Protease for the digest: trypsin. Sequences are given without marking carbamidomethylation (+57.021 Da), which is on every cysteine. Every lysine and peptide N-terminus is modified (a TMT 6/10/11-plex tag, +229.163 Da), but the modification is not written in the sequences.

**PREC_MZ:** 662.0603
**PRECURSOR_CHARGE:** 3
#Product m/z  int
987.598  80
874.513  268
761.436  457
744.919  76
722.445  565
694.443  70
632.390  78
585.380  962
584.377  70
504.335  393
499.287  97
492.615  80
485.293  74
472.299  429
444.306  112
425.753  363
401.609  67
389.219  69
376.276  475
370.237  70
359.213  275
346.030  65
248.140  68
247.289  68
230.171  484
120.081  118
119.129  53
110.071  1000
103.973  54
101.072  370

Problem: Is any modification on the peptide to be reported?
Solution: No reportable modification.

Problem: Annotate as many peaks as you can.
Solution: 376.276 is y1 +K, 504.335 is y2 +Q, 632.390 is y3 +Q, 761.436 is y4 +E, 874.513 is y5 +L, 987.598 is y6 +I, 359.213 is b1 +E, 472.299 is b2 +I, 585.380 is b3 +I, 722.445 is b4 +H, 425.753 is b5++ +Q, 499.287 is b6++ +F, 444.306 is a2, 694.443 is a4, 389.219 is int. QFI, 101.072 is Imm-Q, 110.071 is Imm-H, 120.081 is Imm-F, 230.171 is cleaved tag

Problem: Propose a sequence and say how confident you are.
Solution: EIIHQFILEQQK
Reliability: 0.99
Also possible: none close